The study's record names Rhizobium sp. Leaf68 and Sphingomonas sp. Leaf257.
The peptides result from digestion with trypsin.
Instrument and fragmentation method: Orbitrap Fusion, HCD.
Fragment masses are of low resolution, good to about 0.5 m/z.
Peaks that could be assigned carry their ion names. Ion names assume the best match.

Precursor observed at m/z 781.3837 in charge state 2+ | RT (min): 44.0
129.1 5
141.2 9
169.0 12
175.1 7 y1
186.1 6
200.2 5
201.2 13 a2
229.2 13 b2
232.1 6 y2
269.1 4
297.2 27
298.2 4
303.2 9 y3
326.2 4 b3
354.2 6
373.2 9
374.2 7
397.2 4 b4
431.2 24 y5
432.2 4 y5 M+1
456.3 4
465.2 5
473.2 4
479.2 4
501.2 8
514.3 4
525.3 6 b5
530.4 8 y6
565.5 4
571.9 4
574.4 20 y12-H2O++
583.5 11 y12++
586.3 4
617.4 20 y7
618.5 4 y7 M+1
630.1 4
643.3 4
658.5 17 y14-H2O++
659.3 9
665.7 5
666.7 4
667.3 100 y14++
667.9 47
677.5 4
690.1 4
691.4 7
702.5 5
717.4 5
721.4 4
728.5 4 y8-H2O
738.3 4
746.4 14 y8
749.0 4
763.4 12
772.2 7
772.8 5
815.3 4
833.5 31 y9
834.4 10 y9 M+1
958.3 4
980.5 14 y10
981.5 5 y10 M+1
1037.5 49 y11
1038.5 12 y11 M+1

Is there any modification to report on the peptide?
Negative.

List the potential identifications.
VEPAQGFSESVGAAGR
Est. probability: 99%
Alternative assignments: nothing close

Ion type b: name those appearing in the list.
b2, b3, b4 and b5.

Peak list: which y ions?
y1, y2, y3, y5, y6, y7, y8, y9, y10, y11, y12 and y14.